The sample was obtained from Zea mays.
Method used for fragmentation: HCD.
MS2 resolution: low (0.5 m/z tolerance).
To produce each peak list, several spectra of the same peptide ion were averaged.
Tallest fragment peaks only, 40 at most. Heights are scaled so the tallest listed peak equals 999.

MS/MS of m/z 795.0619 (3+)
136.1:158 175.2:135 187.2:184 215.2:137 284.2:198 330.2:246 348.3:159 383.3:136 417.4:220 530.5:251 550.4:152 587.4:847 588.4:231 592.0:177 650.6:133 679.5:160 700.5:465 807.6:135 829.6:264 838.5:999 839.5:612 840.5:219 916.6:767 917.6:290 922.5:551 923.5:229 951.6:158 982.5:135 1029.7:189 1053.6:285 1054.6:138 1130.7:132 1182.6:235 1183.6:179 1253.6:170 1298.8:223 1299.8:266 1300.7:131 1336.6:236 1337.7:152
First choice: RVFFEQDMEATLSELGIQNR
Confidence: secure
Modifications: none | Monoisotopic mass: 2382.1638 Da | Order not shown by the fragments: R1-F4, Q18-N19
Assigned peaks: y1 (175.2), y3 (417.4), y4 (530.5), b4 (550.4), y5 (587.4), y5 M+1 (588.4), b9++ (592.0), b5 (679.5), y6 (700.5), b6 (807.6), y7 (829.6), y8 (916.6), b7 (922.5), b7 M+1 (923.5), y9 (1029.7), b8 (1053.6), b8 M+1 (1054.6), y10 (1130.7), b9 (1182.6), b9 M+1 (1183.6), b10 (1253.6)